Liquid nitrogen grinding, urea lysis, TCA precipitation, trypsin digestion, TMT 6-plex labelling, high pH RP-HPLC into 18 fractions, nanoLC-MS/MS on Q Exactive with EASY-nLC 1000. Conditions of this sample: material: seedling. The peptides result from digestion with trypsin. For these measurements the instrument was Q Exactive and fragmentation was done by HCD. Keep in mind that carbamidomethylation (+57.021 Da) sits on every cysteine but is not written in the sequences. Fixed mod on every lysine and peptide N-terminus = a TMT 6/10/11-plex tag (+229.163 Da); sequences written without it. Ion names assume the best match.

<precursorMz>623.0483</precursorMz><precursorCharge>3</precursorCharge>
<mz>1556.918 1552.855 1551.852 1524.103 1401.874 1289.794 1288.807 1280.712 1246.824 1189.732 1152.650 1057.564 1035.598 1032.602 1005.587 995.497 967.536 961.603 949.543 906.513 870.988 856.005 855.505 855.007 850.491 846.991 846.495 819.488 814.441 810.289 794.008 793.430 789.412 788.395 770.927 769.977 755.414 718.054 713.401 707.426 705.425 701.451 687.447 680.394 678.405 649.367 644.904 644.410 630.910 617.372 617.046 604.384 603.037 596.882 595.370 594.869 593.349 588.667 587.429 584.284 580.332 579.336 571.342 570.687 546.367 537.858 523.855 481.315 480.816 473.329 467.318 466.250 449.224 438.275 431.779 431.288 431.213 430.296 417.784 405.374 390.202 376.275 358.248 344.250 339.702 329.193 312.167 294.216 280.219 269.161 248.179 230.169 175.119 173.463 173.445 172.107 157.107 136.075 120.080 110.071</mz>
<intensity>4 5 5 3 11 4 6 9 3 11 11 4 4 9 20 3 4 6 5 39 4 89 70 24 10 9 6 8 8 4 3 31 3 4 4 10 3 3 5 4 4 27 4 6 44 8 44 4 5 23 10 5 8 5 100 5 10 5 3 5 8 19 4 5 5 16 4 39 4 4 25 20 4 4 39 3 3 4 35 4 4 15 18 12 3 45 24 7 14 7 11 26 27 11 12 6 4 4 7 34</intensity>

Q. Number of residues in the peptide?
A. The peptide has 12 residues.

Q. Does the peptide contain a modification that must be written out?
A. No.

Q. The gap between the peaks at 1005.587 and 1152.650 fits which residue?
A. Gap 147.063: phenylalanine (F), residue mass 147.068.

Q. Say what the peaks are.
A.
ion	m/z
y1 +R	175.119
y3 +PG	329.193
y4 +H	466.250
y5 +L	579.336
y6 +V	678.405
y6++	339.702
y7 +D	793.430
y8 +I	906.513
y9 +V	1005.587
y10 +F	1152.650
y11 +Q	1280.712
b1 +K	587.429
b1++	294.216
b2++ +Q	358.248
b3++ +F	431.779
b4++ +V	481.315
b5++ +I	537.858
b6 +D	1189.732
b6++	595.370
b7 +V	1288.807
b7++	644.904
b8 +L	1401.874
b8++	701.451
b9++ +H	769.977
y1-H2O	157.107
y3-NH3	312.167
y4-NH3	449.224
prec-H2O+++	617.046
prec-NH3+++	617.372
Imm-H	110.071
Imm-F	120.080
cleaved tag	230.169

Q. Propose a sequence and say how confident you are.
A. KQFVIDVLHPGR
Confidence: 99%